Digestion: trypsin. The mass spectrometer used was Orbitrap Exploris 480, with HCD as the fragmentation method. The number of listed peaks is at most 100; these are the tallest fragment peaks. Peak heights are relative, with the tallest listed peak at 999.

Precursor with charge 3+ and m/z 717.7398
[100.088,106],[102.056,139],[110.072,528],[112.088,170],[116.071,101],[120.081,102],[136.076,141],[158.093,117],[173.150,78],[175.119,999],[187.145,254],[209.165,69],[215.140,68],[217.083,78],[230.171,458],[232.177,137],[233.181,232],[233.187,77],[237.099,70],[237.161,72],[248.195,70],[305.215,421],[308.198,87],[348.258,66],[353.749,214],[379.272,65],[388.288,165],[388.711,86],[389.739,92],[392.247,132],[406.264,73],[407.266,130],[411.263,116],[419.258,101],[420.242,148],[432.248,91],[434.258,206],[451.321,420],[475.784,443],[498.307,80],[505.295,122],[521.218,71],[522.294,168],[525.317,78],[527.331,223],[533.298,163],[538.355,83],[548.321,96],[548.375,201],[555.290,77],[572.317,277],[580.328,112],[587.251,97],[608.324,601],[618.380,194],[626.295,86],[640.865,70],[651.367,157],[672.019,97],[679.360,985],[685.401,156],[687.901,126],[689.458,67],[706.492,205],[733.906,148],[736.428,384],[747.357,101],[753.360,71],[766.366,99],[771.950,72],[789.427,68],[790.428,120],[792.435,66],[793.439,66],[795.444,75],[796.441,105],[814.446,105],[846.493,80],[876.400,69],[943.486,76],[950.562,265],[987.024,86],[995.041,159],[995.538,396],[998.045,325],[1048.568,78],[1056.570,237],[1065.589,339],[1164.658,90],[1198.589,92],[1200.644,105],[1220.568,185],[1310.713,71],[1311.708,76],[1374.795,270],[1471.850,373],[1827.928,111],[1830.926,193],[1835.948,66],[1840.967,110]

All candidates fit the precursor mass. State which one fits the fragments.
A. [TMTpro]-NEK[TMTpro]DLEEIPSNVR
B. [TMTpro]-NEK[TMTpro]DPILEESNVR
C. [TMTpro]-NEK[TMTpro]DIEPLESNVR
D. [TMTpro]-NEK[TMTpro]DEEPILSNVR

Answer: A ([TMTpro]-NEK[TMTpro]DLEEIPSNVR). Matched ions (b and y): 9 for A, 4 for B, 6 for C and 4 for D.

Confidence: secure, 99%
Peak assignments: {"y1": 175.119, "tag ion": 305.215, "y5": 572.317, "y9": 1056.570, "imm R-NH3": 112.088, "y6": 685.401, "b7++": 733.906, "imm E": 102.056, "y1-NH3": 158.093, "y7": 814.446, "y7-H2O": 796.441, "b1": 419.258, "b4++": 548.321, "y5-NH3": 555.290, "y8": 943.486}